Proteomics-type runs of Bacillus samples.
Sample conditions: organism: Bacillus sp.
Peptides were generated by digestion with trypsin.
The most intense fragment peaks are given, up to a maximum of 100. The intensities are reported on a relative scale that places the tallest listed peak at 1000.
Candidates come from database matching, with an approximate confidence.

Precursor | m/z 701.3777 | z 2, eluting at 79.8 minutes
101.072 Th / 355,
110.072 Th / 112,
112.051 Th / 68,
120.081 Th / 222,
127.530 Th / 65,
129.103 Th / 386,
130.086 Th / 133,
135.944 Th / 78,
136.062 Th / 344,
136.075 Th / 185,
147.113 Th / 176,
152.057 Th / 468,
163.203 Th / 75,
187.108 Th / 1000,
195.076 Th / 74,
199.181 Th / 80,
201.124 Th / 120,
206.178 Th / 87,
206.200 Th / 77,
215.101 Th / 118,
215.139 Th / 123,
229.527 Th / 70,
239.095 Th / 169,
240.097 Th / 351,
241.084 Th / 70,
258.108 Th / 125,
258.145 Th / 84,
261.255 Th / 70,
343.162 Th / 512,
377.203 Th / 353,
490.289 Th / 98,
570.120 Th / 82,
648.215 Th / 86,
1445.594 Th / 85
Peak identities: 147.113 (y1), 377.203 (y3), 490.289 (y4), 215.101 (b2), 343.162 (b3), 129.103 (y1-18), 130.086 (y1-17), 258.145 (y2-18), 187.108 (a2), 101.072 (Q immonium)
Best hit: DVQELVDLLTEK
Probability correct: 0.90
Elemental formula: C61H104N14O23
Monoisotopic mass: 1400.7399 Da
Precursor mass error: +0.7 ppm
Bonds covered: 5 of 11
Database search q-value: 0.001
Precursor neutral mass: 1400.741 Da
Residues whose order the peaks leave open: D1-V2, E4-L8, T10-E11